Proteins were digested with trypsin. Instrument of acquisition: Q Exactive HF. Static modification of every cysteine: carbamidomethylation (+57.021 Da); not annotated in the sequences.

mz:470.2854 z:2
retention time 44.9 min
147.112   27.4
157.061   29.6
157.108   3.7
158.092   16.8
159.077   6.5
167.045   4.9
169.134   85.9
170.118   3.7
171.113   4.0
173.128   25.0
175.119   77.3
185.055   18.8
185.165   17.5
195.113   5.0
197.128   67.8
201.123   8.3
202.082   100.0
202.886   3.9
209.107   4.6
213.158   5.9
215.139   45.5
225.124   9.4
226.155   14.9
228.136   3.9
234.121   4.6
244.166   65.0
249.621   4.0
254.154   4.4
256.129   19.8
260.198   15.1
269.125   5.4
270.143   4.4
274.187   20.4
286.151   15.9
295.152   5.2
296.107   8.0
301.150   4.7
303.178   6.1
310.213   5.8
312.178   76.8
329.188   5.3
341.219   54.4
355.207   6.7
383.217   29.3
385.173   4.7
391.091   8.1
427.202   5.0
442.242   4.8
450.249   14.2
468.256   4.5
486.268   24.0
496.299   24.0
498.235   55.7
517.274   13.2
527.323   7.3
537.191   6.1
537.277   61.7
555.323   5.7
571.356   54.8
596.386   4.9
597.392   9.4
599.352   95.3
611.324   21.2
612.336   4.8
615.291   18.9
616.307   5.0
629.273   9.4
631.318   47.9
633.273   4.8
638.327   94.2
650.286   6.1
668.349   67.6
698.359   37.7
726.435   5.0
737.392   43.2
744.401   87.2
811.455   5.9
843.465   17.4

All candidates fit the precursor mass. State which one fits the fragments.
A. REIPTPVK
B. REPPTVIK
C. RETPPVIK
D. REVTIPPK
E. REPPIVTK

The answer is D.

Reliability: probable, 95%
What each peak is:
y1 147.112
y2-H2O 226.155
y2 244.166
b2-NH3 269.125
b2 286.151
y3 341.219
b4-H2O 468.256
b4 486.268
a5 571.356
b5 599.352